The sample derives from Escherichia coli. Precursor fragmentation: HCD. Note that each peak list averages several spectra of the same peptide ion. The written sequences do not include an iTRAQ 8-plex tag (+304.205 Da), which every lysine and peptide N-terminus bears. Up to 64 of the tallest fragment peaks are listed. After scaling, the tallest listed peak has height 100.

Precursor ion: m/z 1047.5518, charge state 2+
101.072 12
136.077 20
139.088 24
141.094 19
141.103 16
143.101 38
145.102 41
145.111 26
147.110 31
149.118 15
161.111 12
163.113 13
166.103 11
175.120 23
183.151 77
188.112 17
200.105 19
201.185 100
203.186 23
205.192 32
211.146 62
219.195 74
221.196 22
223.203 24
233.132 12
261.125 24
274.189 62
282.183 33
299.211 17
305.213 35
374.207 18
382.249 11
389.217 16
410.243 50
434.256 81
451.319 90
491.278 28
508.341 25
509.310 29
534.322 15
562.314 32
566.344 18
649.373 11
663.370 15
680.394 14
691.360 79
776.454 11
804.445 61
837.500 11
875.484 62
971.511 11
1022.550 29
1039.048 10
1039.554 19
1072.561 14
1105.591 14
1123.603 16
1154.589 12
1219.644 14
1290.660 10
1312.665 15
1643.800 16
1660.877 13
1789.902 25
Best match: EGAELAFTYQNDK (0.99)
Modifications: only the fixed ones; Elemental formula: C79[13C]14H144N22[15N]2O30; Monoisotopic mass: 2093.0891 Da; Organism: Escherichia coli; Stretches of unproven order: Y9-Q10
Peak identities: 101.072 is imm Q, 136.077 is imm Y, 305.213 is intact tag, 434.256 is b1, 451.319 is y1, 491.278 is b2, 534.322 is a3, 562.314 is b3, 566.344 is y2, 663.370 is y3-17, 680.394 is y3, 691.360 is b4, 776.454 is a5, 804.445 is b5, 875.484 is b6, 971.511 is y5, 1022.550 is b7, 1039.048 is prec-17^2+, 1039.554 is prec-17^2+ M+1, 1072.561 is y6, 1105.591 is b8-18, 1123.603 is b8, 1219.644 is y7, 1290.660 is y8, 1643.800 is b12, 1660.877 is y12